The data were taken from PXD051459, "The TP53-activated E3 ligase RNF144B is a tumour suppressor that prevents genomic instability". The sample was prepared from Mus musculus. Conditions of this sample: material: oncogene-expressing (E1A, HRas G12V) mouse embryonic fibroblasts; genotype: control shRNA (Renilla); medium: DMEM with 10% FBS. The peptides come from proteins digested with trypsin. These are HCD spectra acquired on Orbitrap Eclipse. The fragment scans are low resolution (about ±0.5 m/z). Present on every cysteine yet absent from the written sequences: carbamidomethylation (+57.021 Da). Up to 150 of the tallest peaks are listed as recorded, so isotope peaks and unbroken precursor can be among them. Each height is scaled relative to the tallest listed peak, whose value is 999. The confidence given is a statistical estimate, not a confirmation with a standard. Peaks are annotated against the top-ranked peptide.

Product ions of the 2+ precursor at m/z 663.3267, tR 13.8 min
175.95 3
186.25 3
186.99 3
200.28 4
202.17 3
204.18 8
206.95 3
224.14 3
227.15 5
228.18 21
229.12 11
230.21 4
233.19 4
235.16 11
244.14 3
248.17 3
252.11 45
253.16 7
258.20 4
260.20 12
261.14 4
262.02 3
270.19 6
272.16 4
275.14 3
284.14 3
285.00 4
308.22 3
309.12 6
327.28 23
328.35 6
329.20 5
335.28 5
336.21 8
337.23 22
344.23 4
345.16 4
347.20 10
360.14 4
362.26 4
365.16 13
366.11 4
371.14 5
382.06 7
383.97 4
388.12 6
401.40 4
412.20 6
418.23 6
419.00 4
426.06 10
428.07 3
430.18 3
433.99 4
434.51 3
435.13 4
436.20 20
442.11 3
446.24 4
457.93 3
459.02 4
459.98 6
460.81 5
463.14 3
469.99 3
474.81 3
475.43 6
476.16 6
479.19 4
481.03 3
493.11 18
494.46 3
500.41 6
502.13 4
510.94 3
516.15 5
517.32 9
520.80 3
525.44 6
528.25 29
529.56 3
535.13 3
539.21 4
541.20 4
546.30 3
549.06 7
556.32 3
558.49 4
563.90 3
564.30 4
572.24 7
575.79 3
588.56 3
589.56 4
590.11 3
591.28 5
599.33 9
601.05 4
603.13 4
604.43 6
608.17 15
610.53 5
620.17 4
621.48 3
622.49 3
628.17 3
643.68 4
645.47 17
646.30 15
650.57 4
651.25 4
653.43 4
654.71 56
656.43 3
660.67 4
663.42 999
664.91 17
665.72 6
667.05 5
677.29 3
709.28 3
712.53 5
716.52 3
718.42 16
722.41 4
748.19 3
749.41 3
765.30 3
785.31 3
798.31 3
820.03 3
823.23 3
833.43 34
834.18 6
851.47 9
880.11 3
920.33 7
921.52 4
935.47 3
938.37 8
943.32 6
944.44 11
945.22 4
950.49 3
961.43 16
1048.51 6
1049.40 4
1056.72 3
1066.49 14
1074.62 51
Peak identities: 260.20: y2; 388.12: y3; 475.43: y4; 604.43: y5; 718.42: y6; 833.43: y7; 961.43: y8; 1074.62: y9; 252.11: b2; 365.16: b3; 493.11: b4; 608.17: b5; 722.41: b6; 851.47: b7; 938.37: b8; 1066.49: b9; 944.44: y8-NH3; 235.16: b2-NH3; 347.20: b3-H2O; 476.16: b4-NH3; 591.28: b5-NH3; 920.33: b8-H2O; 1048.51: b9-H2O; 224.14: a2; 337.23: a3; 654.71: p-H2O++; 366.11: b3 M+1; 921.52: b8-H2O M+1; 1049.40: b9-H2O M+1
Proposed peptide: HNLQN[+0.9840]NESQLK (confidence 98%)
PTMs: deamidation on N5
Chemical formula: C54H88N18O21
Calculated mass: 1324.6371 Da
Cleavages seen: 8 of 10
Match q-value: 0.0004
Protein: Structural maintenance of chromosomes protein 2 (Smc2, Q8CG48)
Protein's organism: Mus musculus
Measured neutral mass: 1324.639 Da